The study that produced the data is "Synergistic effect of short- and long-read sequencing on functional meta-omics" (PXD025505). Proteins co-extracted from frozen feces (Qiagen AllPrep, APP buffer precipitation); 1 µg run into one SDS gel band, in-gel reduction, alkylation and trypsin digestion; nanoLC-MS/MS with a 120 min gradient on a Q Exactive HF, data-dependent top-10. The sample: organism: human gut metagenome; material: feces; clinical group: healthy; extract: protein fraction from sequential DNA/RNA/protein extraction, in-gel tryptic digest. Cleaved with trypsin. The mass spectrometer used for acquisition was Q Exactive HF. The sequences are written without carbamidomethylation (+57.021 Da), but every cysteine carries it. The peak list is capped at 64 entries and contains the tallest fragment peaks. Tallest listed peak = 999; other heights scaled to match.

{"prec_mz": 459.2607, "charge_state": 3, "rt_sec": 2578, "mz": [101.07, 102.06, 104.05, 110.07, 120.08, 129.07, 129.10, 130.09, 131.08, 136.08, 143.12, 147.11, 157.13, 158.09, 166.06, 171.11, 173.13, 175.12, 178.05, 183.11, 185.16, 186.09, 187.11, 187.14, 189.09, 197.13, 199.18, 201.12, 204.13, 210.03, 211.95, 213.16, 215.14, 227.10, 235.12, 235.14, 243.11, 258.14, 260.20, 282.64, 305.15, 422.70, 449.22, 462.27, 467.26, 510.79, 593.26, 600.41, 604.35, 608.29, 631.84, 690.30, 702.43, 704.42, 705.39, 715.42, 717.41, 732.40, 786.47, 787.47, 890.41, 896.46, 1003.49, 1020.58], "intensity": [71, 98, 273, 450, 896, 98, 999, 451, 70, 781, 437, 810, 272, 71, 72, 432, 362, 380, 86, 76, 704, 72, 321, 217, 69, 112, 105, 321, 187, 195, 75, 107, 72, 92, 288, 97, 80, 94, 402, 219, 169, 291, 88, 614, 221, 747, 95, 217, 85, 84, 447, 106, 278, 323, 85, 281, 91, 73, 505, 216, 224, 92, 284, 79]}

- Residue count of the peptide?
  Residue count: 14.

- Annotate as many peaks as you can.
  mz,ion
110.07,imm(H)
129.10,y1-H2O
130.09,y1-NH3
143.12,a2
147.11,y1
171.11,b2
187.14,y3 2+
243.11,GAN internal
260.20,y2
462.27,y9 2+
510.79,y10 2+
600.41,y6
631.84,y13 2+
786.47,y8
890.41,b10
1003.49,b11
1020.58,y10

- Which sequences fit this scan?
  LGANPHAN(+0.98)GGLLLK
Reliability: 99%

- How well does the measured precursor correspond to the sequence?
  Calculation gives m/z 459.2613, hence an error of -1.2 ppm.

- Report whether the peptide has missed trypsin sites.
  No site was missed.

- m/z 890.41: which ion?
  m/z 890.41 is identified as b10, representing the first 10 residues (LGANPHANGG), charge 1+.

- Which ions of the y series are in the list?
  y1, y2, y3, y6, y8, y9, y10 and y13.